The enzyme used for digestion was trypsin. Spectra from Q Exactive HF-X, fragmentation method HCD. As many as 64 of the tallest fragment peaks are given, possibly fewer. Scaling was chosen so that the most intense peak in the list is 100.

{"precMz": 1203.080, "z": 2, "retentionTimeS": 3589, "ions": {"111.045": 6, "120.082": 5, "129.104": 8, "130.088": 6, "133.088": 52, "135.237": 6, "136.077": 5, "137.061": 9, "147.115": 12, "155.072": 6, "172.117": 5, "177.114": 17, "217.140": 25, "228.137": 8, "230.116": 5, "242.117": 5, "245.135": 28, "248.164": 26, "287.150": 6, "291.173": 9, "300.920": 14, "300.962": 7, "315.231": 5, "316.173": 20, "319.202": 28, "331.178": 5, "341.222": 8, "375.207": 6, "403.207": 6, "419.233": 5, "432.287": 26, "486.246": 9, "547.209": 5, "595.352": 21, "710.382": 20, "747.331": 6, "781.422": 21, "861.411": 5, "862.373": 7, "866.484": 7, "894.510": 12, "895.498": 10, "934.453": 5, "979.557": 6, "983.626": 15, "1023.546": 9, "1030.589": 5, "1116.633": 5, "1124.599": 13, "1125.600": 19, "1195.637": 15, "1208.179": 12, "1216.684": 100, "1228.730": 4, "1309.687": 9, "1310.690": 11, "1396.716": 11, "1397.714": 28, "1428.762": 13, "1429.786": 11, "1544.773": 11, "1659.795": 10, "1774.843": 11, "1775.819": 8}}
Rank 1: MLASTQDDFSNATELADYLATK
Confidence: high
Competing matches: none
Modifications: none | Chemical formula: C103H161N25O39S | Monoisotopic mass: 2404.1104 Da | Intensity explained: 43% | Bonds covered: 17 of 21 | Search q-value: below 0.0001
Interpreted peaks: 147.115 y1, 248.164 y2, 319.202 y3, 432.287 y4, 595.352 y5, 710.382 y6, 781.422 y7, 894.510 y8, 1023.546 y9, 1124.599 y10, 1195.637 y11, 1309.687 y12, 1396.716 y13, 245.135 b2, 316.173 b3, 403.207 b4, 862.373 b8, 129.104 y1-H2O, 130.088 y1-NH3, 486.246 b5-H2O, 217.140 a2, 230.116 int(TQ), 120.082 Imm-F, 136.077 Imm-Y, 1310.690 y12 M+1